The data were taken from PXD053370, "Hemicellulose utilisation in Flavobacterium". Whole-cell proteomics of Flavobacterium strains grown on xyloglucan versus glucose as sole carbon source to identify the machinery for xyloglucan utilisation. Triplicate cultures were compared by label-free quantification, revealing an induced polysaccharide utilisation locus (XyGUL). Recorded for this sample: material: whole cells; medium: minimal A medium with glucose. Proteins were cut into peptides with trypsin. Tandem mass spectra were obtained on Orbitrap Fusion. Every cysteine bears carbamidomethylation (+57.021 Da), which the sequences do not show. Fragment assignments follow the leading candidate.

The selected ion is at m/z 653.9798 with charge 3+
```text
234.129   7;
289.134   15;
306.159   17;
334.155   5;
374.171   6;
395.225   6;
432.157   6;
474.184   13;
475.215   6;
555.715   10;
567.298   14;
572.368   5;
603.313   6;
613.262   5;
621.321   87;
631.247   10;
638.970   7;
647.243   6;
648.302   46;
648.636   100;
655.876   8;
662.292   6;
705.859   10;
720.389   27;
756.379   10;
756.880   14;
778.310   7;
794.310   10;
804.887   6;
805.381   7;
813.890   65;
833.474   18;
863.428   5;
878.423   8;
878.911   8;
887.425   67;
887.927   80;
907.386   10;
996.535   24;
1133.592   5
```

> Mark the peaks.
y3	395.225
y5	621.321
y6	720.389
y7	833.474
y8	996.535
y9	1133.592
y9^2	567.298
y11^2	705.859
y12^2	756.379
y13^2	813.890
y14^2	887.425
b2	334.155
y5-H2O	603.313
y13-H2O^2	804.887
y13-NH3^2	805.381
y14-H2O^2	878.423
y14-NH3^2	878.911
b5-NH3	647.243
b7-NH3^2	474.184
b8-NH3^2	555.715
a2	306.159
p-NH3^3	648.302
internal PEF	374.171
internal PEFT	475.215
p-NH3^3 isotope	648.636
y12^2 isotope	756.880
y14^2 isotope	887.927

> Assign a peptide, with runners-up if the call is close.
WFDTNYHYIVPEFTK - almost certain